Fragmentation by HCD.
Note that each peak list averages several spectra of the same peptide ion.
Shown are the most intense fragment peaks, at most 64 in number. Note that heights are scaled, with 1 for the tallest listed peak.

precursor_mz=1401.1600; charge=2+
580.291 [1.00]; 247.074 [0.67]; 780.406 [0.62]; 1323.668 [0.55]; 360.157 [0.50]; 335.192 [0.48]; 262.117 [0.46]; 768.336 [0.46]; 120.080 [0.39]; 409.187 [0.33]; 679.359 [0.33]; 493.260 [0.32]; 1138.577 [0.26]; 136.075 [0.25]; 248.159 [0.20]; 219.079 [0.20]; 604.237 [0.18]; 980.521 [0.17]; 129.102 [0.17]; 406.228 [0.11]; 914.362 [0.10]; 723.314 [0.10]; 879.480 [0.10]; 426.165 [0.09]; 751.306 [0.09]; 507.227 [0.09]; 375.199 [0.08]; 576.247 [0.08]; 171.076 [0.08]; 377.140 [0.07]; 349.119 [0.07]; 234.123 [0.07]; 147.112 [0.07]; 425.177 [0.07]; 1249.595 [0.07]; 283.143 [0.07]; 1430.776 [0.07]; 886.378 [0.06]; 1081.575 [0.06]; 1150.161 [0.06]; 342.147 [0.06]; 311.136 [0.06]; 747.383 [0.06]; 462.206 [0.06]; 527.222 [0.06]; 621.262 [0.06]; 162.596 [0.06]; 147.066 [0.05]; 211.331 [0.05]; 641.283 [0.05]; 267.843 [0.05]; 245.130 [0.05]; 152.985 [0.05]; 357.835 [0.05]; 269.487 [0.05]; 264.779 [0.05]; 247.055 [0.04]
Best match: DMIFNFYFDVWGQGTTVTVSSASTK
Reliability: confident, 99%
Theoretical neutral mass: 2800.3054 Da
Residues the ladder does not order: D1-M2, Y7-W11, G12-G14
Peak assignments:
ion	m/z
y6	580.29
b2	247.07
y8	780.41
y14	1323.67
b3	360.16
y3	335.19
FN internal	262.12
b6	768.34
immonium F	120.08
FNF internal	409.19
y7	679.36
y5	493.26
immonium Y	136.08
y2	248.16
a2	219.08
b5-NH3	604.24
y10	980.52
y1-H2O	129.10
y4	406.23
y9	879.48
YFD internal	426.17
b6-NH3	751.31
b4	507.23
IFN internal	375.20
FN-CO internal	234.12
y1	147.11
NFY internal	425.18
FY-CO internal	283.14
y11	1081.58
b3-H2O	342.15
FY internal	311.14
b5	621.26
MI internal	245.13